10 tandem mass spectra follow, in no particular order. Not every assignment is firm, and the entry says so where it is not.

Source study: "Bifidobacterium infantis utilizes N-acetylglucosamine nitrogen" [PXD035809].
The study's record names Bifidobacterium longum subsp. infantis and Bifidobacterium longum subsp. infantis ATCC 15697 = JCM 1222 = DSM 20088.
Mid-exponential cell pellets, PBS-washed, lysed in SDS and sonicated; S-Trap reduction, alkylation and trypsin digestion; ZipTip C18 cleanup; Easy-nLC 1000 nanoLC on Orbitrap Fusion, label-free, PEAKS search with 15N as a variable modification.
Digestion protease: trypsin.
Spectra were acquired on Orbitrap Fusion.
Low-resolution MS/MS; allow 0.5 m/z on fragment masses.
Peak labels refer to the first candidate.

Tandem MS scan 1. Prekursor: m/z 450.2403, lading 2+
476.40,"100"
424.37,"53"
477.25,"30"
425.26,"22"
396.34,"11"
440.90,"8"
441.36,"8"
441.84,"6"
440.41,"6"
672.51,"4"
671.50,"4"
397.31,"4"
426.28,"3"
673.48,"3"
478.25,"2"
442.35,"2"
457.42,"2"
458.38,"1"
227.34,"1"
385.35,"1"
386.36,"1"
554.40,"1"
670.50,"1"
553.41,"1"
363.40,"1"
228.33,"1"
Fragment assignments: 476.40 y4 | 424.37 b4 | 671.50 y6-H2O | 672.51 y6-NH3 | 396.34 a4 | 440.90 parent-H2O++ | 477.25 y4 iso1
Proposed peptides: {"(-17.03)-QVNVPGFR": "60%"}

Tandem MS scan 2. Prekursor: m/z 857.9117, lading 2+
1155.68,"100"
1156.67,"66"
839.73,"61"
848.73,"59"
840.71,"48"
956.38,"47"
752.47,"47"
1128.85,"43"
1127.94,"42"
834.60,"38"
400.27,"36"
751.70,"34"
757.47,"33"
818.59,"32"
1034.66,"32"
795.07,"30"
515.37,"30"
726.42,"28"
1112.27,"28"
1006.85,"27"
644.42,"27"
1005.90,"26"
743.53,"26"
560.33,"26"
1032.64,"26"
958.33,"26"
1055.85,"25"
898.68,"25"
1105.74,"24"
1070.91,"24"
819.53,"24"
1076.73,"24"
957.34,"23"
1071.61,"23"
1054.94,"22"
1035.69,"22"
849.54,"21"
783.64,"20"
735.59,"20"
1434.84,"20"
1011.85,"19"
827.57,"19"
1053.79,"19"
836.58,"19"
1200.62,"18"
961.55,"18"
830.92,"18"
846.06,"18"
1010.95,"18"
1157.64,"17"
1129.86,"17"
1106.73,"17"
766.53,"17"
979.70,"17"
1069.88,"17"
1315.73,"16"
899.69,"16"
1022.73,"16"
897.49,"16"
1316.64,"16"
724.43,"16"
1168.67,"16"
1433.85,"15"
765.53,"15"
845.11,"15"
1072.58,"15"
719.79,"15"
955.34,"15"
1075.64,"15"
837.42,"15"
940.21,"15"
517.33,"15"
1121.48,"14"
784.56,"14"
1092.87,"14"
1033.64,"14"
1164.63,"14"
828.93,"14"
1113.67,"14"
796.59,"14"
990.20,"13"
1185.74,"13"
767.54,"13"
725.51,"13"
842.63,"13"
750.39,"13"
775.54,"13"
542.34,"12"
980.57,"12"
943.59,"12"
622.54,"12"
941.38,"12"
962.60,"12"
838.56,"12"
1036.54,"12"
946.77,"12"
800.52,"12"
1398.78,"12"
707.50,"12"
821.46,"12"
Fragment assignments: 400.27 y4 | 515.37 y5 | 644.42 y6 | 757.47 y7 | 943.59 y8 | 1155.68 y10 | 560.33 b5 | 1071.61 b9 | 1200.62 b10 | 1315.73 b11 | 542.34 b5-H2O | 848.73 parent-H2O++ | 1072.58 b9 iso1 | 1156.67 y10 iso1 | 1316.64 b11 iso1
Proposed peptides: {"IVMDTPDWIEDPAGR": "98%"}
PTMs: none
Monoisotopic mass: 1713.8032 Da

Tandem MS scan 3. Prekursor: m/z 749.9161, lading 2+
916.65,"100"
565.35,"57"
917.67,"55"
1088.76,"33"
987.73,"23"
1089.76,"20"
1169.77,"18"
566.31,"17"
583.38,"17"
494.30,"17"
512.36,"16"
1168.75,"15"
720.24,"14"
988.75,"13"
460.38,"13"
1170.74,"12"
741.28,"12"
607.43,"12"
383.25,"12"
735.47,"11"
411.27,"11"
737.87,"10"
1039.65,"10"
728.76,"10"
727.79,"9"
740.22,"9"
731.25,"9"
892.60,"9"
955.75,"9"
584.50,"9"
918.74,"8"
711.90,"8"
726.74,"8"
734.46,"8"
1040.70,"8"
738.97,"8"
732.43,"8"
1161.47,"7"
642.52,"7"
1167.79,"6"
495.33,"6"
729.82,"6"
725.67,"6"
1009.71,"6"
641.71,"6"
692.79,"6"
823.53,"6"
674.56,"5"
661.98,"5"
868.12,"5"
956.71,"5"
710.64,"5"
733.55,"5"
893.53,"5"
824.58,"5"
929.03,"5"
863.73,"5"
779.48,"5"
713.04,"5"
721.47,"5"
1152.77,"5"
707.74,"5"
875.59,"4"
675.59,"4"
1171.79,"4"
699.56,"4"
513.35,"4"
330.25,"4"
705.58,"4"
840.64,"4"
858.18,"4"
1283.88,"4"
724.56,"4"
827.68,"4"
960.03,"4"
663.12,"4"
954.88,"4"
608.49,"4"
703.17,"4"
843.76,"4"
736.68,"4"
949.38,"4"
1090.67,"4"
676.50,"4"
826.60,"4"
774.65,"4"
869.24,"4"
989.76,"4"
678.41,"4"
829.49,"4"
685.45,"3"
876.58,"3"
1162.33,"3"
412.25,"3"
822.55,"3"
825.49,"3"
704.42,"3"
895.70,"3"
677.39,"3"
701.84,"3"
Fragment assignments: 460.38 y4 | 607.43 y5 | 916.65 y8 | 987.73 y9 | 1088.76 y10 | 411.27 b4 | 512.36 b5 | 583.38 b6 | 779.48 b8 | 892.60 b9 | 1039.65 b10 | 1152.77 b11 | 330.25 y3-NH3 | 494.30 b5-H2O | 565.35 b6-H2O | 875.59 b9-NH3 | 383.25 a4 | 741.28 parent-H2O++ | 412.25 b4 iso1 | 513.35 b5 iso1 | 584.50 b6 iso1 | 608.49 y5 iso1 | 893.53 b9 iso1 | 917.67 y8 iso1 | 988.75 y9 iso1 | 1040.70 b10 iso1 | 1089.76 y10 iso1
Proposed peptides: {"(-17.03)-QEGITAPVLFLTAR": "99%"}
PTMs: cyclisation to pyroglutamate on the N-terminus
Monoisotopic mass: 1497.8191 Da

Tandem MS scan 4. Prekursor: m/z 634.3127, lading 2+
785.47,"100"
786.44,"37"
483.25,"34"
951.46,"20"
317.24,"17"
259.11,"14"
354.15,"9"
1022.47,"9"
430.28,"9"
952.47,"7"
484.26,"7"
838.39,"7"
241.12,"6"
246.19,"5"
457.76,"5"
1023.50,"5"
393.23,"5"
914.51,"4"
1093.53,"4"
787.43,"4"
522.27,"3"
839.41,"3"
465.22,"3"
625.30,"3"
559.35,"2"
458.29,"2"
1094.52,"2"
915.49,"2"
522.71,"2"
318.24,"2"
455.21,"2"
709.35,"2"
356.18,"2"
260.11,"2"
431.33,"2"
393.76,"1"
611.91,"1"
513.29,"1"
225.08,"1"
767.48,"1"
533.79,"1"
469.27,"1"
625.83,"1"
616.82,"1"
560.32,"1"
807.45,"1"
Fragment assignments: 246.19 y2 | 317.24 y3 | 430.28 y4 | 559.35 y5 | 785.47 y7 | 393.23 y7++ | 914.51 y8 | 457.76 y8++ | 522.27 y9++ | 354.15 b3 | 483.25 b4 | 709.35 b6 | 838.39 b7 | 951.46 b8 | 1022.47 b9 | 1093.53 b10 | 465.22 b4-H2O | 625.30 parent-H2O++ | 431.33 y4 iso1 | 484.26 b4 iso1 | 560.32 y5 iso1 | 786.44 y7 iso1 | 839.41 b7 iso1 | 915.49 y8 iso1 | 952.47 b8 iso1 | 1023.50 b9 iso1 | 1094.52 b10 iso1
Proposed peptides: {"(-17.03)-QLEEPEEIAAR": "99%"}
PTMs: cyclisation to pyroglutamate on the N-terminus
Monoisotopic mass: 1266.6092 Da

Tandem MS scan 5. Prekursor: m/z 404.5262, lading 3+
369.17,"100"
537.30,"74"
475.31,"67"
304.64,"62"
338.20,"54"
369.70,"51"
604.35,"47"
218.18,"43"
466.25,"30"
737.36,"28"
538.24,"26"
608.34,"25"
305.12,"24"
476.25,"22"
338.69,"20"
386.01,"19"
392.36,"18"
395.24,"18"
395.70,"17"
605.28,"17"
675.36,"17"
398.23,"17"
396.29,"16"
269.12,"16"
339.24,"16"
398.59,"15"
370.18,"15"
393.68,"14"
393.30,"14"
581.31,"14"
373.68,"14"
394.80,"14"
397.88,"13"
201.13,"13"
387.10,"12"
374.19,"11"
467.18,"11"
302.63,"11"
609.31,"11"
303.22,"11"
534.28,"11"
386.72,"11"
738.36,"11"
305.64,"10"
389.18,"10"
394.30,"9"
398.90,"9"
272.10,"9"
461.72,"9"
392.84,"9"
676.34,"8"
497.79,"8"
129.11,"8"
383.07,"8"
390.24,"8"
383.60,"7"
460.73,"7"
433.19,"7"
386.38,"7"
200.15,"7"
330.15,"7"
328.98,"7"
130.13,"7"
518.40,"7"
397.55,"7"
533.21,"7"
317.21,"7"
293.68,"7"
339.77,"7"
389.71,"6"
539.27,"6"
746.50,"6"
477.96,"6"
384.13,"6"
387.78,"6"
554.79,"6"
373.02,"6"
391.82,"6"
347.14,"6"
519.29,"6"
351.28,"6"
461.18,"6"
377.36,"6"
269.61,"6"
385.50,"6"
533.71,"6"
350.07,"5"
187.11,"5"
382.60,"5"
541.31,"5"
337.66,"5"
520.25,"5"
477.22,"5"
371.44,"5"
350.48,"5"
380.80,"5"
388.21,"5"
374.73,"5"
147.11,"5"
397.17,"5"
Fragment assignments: 147.11 y1 | 218.18 y2 | 347.14 y3 | 475.31 y5 | 604.35 y6 | 302.63 y6++ | 675.36 y7 | 338.20 y7++ | 746.50 y8 | 373.68 y8++ | 395.24 b4 | 466.25 b5 | 537.30 b6 | 269.12 b6++ | 608.34 b7 | 304.64 b7++ | 737.36 b8 | 369.17 b8++ | 497.79 b11++ | 129.11 y1-H2O | 200.15 y2-H2O | 201.13 y2-NH3 | 398.59 parent-H2O+++ | 467.18 b5 iso1 | 476.25 y5 iso1 | 538.24 b6 iso1 | 605.28 y6 iso1 | 609.31 b7 iso1 | 676.34 y7 iso1 | 738.36 b8 iso1
Proposed peptides: {"HGEAAAAEAGEAK": "99%"}
PTMs: none
Monoisotopic mass: 1210.5578 Da

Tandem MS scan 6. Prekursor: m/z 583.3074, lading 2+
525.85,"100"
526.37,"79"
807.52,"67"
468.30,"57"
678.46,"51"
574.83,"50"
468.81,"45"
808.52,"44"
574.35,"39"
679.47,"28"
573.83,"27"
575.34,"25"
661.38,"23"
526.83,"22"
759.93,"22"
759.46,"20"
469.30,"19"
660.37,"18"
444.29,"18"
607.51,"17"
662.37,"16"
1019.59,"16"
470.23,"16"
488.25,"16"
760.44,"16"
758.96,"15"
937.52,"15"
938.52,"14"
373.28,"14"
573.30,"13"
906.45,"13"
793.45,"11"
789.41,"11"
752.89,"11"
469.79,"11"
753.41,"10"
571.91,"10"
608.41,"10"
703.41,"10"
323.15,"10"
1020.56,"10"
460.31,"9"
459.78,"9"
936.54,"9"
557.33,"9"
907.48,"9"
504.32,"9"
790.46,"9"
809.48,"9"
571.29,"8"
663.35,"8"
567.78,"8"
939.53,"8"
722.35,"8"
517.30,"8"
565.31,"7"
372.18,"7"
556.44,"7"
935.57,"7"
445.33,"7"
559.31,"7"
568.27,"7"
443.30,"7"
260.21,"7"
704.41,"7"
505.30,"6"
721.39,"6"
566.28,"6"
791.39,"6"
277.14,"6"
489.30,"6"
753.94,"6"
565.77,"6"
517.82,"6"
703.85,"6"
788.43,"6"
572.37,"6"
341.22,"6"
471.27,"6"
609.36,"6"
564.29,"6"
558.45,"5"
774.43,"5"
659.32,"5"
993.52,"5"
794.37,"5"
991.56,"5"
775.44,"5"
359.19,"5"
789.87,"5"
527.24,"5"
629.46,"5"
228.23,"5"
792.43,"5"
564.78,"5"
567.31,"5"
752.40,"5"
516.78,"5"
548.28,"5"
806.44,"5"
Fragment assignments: 260.21 y2 | 373.28 y3 | 444.29 y4 | 607.51 y5 | 678.46 y6 | 807.52 y7 | 935.57 y8 | 468.30 y8++ | 525.85 y9++ | 359.19 b3 | 488.25 b4 | 559.31 b5 | 722.35 b6 | 793.45 b7 | 906.45 b8 | 1019.59 b9 | 341.22 b3-H2O | 460.31 a4 | 991.56 a9 | 574.35 parent-H2O++ | 445.33 y4 iso1 | 489.30 b4 iso1 | 679.47 y6 iso1 | 794.37 b7 iso1 | 808.52 y7 iso1 | 907.48 b8 iso1 | 1020.56 b9 iso1
Proposed peptides: {"DDKEAYALLK": "99%"}
PTMs: none
Monoisotopic mass: 1164.6027 Da

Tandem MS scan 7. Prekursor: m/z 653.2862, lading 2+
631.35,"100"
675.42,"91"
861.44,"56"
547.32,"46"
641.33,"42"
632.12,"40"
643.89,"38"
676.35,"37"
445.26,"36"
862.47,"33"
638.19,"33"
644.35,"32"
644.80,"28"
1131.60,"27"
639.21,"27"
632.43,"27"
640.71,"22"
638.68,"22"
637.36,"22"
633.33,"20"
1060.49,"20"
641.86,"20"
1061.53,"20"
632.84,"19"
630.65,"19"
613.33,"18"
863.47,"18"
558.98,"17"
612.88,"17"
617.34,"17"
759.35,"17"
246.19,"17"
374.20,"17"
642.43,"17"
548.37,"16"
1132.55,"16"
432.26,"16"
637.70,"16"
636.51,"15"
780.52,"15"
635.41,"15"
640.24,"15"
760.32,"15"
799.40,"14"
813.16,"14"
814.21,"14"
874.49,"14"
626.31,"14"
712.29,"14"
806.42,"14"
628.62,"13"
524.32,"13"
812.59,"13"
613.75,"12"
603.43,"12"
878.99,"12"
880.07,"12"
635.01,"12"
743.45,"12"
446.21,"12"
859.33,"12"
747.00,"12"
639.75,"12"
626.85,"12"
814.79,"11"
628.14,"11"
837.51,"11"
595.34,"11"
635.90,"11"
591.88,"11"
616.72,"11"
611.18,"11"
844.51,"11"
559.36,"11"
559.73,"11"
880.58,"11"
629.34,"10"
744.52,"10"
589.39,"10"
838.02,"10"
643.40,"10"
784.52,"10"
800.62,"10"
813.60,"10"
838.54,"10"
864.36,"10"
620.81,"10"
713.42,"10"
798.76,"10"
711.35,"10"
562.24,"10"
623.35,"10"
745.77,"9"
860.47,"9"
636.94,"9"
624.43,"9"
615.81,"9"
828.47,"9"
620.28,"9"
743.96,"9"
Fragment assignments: 246.19 y2 | 432.26 y3 | 547.32 y4 | 675.42 y5 | 861.44 y6 | 374.20 b3 | 445.26 b4 | 631.35 b5 | 759.35 b6 | 874.49 b7 | 1060.49 b8 | 1131.60 b9 | 613.33 b5-H2O | 643.89 parent-H2O++ | 446.21 b4 iso1 | 548.37 y4 iso1 | 676.35 y5 iso1 | 862.47 y6 iso1 | 1132.55 b9 iso1
Proposed peptides: {"(-17.03)-QFDAWQDWAR": "99%"}
PTMs: cyclisation to pyroglutamate on the N-terminus
Monoisotopic mass: 1304.5574 Da

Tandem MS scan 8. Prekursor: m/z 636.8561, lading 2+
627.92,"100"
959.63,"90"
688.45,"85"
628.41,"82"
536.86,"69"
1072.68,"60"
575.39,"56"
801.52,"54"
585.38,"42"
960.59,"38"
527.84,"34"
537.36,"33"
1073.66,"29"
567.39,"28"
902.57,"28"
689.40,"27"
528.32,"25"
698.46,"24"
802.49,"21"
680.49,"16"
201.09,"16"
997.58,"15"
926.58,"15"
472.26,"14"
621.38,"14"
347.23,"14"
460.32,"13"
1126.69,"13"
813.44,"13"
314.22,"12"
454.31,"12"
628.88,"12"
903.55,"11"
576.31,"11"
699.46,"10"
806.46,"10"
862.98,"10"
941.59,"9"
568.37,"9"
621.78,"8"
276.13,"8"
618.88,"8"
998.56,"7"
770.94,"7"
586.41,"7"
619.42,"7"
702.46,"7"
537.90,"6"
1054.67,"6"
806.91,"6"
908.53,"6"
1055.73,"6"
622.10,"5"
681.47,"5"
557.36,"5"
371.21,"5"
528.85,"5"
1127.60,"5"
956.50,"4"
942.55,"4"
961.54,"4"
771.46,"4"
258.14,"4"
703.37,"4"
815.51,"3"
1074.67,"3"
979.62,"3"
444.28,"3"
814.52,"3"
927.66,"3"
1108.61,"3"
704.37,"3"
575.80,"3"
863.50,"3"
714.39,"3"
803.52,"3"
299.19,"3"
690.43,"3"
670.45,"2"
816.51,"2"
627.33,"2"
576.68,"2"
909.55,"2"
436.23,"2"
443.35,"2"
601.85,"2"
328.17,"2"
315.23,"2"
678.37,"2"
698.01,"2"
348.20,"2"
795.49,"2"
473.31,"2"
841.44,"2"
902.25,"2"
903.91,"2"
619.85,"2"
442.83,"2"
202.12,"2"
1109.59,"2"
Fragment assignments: 276.13 y2 | 347.23 y3 | 460.32 y4 | 575.39 y5 | 688.45 y6 | 801.52 y7 | 902.57 y8 | 959.63 y9 | 1072.68 y10 | 536.86 y10++ | 201.09 b2 | 314.22 b3 | 371.21 b4 | 472.26 b5 | 585.38 b6 | 698.46 b7 | 813.44 b8 | 926.58 b9 | 997.58 b10 | 1126.69 b11 | 941.59 y9-H2O | 1054.67 y10-H2O | 454.31 b5-H2O | 567.39 b6-H2O | 680.49 b7-H2O | 795.49 b8-H2O | 908.53 b9-H2O | 979.62 b10-H2O | 1108.61 b11-H2O | 444.28 a5 | 627.92 parent-H2O++ | 473.31 b5 iso1 | 568.37 b6-H2O iso1 | 586.41 b6 iso1 | 681.47 b7-H2O iso1 | 689.40 y6 iso1 | 699.46 b7 iso1 | 802.49 y7 iso1 | 814.52 b8 iso1 | 903.55 y8 iso1 | 909.55 b9-H2O iso1 | 927.66 b9 iso1 | 960.59 y9 iso1 | 998.56 b10 iso1 | 1073.66 y10 iso1 | 1127.60 b11 iso1
Proposed peptides: {"AELGTLLDLAEK": "99%"}
PTMs: none
Monoisotopic mass: 1271.6973 Da

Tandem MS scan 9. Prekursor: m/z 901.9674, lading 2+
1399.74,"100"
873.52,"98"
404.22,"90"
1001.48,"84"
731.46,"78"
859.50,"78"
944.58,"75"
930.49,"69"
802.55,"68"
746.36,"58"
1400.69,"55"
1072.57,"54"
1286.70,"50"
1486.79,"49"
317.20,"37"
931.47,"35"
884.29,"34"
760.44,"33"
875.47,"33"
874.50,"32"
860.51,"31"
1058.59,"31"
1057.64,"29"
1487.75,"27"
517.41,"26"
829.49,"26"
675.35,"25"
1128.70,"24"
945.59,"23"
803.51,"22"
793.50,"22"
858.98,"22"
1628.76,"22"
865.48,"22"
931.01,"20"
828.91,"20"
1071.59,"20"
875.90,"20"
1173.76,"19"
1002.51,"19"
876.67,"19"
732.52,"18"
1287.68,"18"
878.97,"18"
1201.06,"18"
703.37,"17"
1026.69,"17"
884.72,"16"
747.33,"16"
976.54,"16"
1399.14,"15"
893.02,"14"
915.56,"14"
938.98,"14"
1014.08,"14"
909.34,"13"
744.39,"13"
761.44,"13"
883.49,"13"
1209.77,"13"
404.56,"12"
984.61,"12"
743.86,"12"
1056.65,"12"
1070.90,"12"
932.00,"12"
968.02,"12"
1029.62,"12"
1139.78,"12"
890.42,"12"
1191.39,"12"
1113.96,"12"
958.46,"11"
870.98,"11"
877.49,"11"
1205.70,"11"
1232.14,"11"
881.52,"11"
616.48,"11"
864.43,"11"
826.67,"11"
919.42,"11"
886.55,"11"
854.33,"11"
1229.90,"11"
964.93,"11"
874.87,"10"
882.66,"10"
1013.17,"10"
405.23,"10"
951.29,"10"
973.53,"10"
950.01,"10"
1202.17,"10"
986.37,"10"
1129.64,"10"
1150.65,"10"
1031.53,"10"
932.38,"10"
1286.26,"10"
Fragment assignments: 317.20 y3 | 404.22 y4 | 517.41 y5 | 616.48 y6 | 731.46 y7 | 802.55 y8 | 873.52 y9 | 944.58 y10 | 1057.64 y11 | 1128.70 y12 | 675.35 b6 | 746.36 b7 | 859.50 b8 | 930.49 b9 | 1001.48 b10 | 1072.57 b11 | 1286.70 b13 | 1399.74 b14 | 1486.79 b15 | 1628.76 b17 | 973.53 a10 | 893.02 parent-H2O++ | 732.52 y7 iso1 | 747.33 b7 iso1 | 803.51 y8 iso1 | 860.51 b8 iso1 | 874.50 y9 iso1 | 945.59 y10 iso1 | 1002.51 b10 iso1 | 1129.64 y12 iso1 | 1287.68 b13 iso1 | 1400.69 b14 iso1 | 1487.75 b15 iso1
Proposed peptides: {"(-17.03)-QTLYDAALAAADVLSAAR": "99%"}
PTMs: cyclisation to pyroglutamate on the N-terminus
Monoisotopic mass: 1801.9210 Da

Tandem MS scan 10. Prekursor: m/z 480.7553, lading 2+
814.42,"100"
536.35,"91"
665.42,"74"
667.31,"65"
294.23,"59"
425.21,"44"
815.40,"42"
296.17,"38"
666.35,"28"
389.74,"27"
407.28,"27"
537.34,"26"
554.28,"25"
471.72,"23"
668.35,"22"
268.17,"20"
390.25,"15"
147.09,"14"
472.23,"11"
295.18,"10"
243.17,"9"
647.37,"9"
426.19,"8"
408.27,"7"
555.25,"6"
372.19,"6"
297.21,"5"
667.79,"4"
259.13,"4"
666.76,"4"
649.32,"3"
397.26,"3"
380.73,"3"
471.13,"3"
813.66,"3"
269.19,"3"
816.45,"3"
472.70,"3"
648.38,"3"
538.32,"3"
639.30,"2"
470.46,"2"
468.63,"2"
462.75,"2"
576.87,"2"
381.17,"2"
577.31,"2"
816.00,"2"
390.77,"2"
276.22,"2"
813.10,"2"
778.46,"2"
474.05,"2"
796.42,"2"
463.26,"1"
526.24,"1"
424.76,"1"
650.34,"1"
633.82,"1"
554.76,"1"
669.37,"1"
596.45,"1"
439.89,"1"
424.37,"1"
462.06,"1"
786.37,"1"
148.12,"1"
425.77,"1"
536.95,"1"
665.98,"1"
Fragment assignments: 147.09 y1 | 294.23 y2 | 407.28 y3 | 536.35 y4 | 665.42 y5 | 389.74 y6++ | 296.17 b3 | 425.21 b4 | 554.28 b5 | 667.31 b6 | 814.42 b7 | 647.37 y5-H2O | 649.32 b6-H2O | 268.17 a3 | 397.26 a4 | 639.30 a6 | 471.72 parent-H2O++ | 815.40 b7 iso1
Proposed peptides: {"(-17.03)-QAIEEIFK": "99%"}
PTMs: cyclisation to pyroglutamate on the N-terminus
Monoisotopic mass: 959.4964 Da